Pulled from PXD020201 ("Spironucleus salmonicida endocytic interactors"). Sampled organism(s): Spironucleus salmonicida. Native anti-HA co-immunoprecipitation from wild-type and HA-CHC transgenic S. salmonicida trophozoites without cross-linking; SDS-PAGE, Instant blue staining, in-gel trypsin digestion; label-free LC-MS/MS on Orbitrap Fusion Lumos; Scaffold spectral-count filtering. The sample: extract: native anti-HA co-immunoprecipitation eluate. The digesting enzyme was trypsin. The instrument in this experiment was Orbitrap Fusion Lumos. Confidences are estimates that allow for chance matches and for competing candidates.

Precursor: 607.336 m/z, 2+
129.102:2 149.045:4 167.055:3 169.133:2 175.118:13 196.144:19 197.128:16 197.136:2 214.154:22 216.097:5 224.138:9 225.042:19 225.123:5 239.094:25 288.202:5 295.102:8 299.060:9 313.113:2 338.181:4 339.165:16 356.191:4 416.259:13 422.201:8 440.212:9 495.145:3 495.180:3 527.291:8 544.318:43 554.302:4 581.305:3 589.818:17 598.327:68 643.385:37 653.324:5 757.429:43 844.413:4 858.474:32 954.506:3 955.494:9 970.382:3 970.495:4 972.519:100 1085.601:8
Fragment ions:
* 175.12 = y1 +R
* 288.20 = y2 +L
* 416.26 = y3 +Q
* 544.32 = y4 +Q
* 643.39 = y5 +V
* 757.43 = y6 +N
* 858.47 = y7 +T
* 972.52 = y8 +N
* 1085.60 = y9 +L
* 356.19 = b3 +QLN
* 527.29 = y4-17
* 954.51 = y8-18
* 955.49 = y8-17
* 224.14 = b2-18
* 225.12 = b2-17
* 338.18 = b3-18
* 339.17 = b3-17
* 440.21 = b4-17
* 653.32 = b6-17
* 214.15 = a2
* 598.33 = prec-18^2
* 216.10 = internal NT
Peptide call: QLNTNVQQLR
Est. probability: 0.99
PTMs: none
Molecular formula: C50H88N18O17
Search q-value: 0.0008
Protein: Uncharacterized protein (SS50377_18657, V6LC63)
Species: Spironucleus salmonicida
Residues whose order the peaks leave open: none